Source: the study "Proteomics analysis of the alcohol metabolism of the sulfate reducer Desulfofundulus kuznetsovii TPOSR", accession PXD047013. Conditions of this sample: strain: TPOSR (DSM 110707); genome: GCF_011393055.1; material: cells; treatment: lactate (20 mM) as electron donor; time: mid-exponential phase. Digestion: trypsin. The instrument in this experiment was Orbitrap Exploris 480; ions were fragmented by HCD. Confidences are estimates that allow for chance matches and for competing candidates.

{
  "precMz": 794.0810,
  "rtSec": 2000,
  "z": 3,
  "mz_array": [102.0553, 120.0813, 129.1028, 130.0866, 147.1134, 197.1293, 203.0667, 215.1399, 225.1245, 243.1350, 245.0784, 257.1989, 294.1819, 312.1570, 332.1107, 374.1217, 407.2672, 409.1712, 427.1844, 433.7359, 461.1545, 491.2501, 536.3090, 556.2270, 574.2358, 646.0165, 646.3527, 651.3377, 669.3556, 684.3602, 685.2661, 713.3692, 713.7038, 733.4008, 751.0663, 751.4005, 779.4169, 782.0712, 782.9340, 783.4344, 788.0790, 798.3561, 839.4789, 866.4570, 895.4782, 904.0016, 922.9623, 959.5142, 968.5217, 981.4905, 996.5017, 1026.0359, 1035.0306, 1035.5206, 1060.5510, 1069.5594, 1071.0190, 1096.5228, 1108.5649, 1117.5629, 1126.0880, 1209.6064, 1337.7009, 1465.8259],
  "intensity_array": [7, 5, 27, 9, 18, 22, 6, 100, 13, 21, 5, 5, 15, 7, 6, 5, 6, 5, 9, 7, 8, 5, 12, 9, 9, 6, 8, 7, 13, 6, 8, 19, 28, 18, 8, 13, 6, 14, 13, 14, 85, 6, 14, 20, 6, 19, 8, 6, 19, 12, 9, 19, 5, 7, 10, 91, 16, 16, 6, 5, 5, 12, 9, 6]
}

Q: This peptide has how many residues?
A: Peptide length = 20 residues.

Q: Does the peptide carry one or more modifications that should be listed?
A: No, nothing to report.

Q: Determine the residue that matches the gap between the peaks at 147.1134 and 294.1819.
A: The gap amounts to 147.0685; the matching residue is phenylalanine (F) at residue mass 147.0684.

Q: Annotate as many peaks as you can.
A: 147.1134 y1 | 294.1819 y2 | 407.2672 y3 | 536.3090 y4 | 651.3377 y5 | 866.4570 y7 | 433.7359 y7++ | 981.4905 y8 | 491.2501 y8++ | 1096.5228 y9 | 1209.6064 y10 | 1337.7009 y11 | 669.3556 y11++ | 733.4008 y12++ | 782.9340 y13++ | 839.4789 y14++ | 904.0016 y15++ | 968.5217 y16++ | 1026.0359 y17++ | 684.3602 y17+++ | 1069.5594 y18++ | 713.3692 y18+++ | 1126.0880 y19++ | 751.0663 y19+++ | 243.1350 b2 | 574.2358 b5 | 922.9623 b16++ | 1117.5629 b19++ | 129.1028 y1-H2O | 130.0866 y1-NH3 | 895.4782 y15-NH3++ | 959.5142 y16-H2O++ | 1060.5510 y18-H2O++ | 225.1245 b2-H2O | 312.1570 b3-H2O | 427.1844 b4-H2O | 556.2270 b5-H2O | 685.2661 b6-H2O | 798.3561 b7-H2O | 1035.0306 b18-H2O++ | 1035.5206 b18-NH3++ | 1108.5649 b19-H2O++ | 102.0553 a1 | 215.1399 a2 | 788.0790 parent-H2O+++ | 203.0667 internal SD | 245.0784 internal DE | 257.1989 internal KK | 332.1107 internal SDE | 374.1217 internal DEE | 461.1545 internal SDEE | 120.0813 Imm-F | 713.7038 y18+++ M+1 | 751.4005 y19+++ M+1 | 783.4344 y13++ M+1

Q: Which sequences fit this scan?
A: ELSDEELVKKLDDSKDELFK (very high, 99%)